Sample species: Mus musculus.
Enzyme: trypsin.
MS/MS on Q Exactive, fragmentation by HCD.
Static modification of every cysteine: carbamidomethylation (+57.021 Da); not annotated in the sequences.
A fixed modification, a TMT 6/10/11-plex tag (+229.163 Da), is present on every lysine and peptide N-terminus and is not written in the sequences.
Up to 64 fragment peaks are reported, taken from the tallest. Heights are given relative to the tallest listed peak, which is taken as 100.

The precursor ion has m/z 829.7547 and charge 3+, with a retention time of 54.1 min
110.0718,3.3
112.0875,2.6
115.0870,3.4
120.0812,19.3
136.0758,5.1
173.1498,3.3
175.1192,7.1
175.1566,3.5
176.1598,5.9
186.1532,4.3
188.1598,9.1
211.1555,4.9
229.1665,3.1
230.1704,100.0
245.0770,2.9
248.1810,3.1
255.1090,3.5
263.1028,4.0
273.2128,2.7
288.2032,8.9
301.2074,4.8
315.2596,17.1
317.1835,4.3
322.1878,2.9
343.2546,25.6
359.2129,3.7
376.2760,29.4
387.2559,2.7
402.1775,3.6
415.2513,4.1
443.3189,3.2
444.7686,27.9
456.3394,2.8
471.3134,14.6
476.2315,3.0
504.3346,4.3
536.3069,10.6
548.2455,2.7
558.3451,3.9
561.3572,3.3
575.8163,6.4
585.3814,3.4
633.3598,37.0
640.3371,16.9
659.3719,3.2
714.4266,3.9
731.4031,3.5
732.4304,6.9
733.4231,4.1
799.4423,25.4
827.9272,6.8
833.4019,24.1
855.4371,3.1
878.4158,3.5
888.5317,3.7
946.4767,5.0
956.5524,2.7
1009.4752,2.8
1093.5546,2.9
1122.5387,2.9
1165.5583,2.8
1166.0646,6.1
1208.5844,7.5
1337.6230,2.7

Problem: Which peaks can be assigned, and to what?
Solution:
- y1+ +K, 376.2760
- y2+ +C, 536.3069
- y3+ +P, 633.3598
- y3++, 317.1835
- y4+ +V, 732.4304
- y5+ +R, 888.5317
- y5++, 444.7686
- y7++ +FD, 575.8163
- y8++ +E, 640.3371
- y11++ +LFD, 827.9272
- b1+ +L, 343.2546
- b2+ +Q, 471.3134
- b3+ +S, 558.3451
- b5+ +CD, 833.4019
- b7+ +LF, 1093.5546
- b8+ +D, 1208.5844
- b9+ +E, 1337.6230
- b12++ +FDR, 878.4158
- a1+, 315.2596
- a2+, 443.3189
- DE internal, 245.0770
- FD internal, 263.1028
- EFDR internal, 548.2455
- immonium R-NH3, 112.0875
- immonium F, 120.0812
- cleaved tag, 230.1704

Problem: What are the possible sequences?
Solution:
#1 LQSCDLFDEFDRVPCK: 99%

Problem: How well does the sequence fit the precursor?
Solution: theoretical_mz=829.7519; error=+3.3 ppm.

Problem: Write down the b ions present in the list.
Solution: b1, b2, b3, b5, b7, b8, b9 and b12.

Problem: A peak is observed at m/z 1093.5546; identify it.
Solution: Identity of m/z 1093.5546: b7+ - the first 7 residues (LQSCDLF), charge 1+.